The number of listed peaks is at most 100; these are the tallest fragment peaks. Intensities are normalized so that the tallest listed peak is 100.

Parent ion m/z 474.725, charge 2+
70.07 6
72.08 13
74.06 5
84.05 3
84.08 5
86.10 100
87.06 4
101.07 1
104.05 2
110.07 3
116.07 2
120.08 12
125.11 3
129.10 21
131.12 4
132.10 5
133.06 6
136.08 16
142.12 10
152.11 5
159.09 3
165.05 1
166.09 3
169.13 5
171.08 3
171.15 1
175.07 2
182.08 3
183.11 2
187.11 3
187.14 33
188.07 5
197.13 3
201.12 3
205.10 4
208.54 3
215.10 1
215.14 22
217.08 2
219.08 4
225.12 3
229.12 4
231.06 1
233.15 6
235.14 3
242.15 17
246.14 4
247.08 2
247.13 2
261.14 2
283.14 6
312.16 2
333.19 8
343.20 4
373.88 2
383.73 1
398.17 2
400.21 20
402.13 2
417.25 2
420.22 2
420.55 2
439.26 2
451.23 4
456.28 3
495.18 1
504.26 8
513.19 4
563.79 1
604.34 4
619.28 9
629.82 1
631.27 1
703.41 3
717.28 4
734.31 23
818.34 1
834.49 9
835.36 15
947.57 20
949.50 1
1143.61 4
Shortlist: {"LTDDGNKW": 0.99}
Mods: none; Elemental formula: C41H61N11O15; Theoretical neutral mass: 947.4349 Da; Bonds covered: 6 of 7; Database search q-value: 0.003; Source protein: 26S proteasome non-ATPase regulatory subunit 2 (PSMD2, Q13200); Protein positions: 391-398; Taxon: Homo sapiens; Order not shown by the fragments: G5-N6
Identified fragments: 74.06 is immonium T | 84.08 is immonium K-NH3 | 86.10 is immonium L/I | 87.06 is immonium N | 159.09 is immonium W | 187.14 is a2 | 197.13 is b2-H2O | 205.10 is y1 | 215.14 is b2 | 217.08 is internal-TD | 231.06 is internal-DD | 312.16 is b3-H2O | 333.19 is y2 | 402.13 is internal-DDGN | 504.26 is y4 | 619.28 is y5 | 717.28 is y6-NH3 | 734.31 is y6 | 818.34 is y7-NH3 | 835.36 is y7

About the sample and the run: The sample was taken from Homo sapiens. Conditions of this sample: material: lung tumor tissue; clinical group: non-small cell lung carcinoma; extract: MHC class I immunoprecipitation (W6/32), eluted peptides. Digestion protocol: none (no protease). Tandem mass spectra were obtained on orbitrap.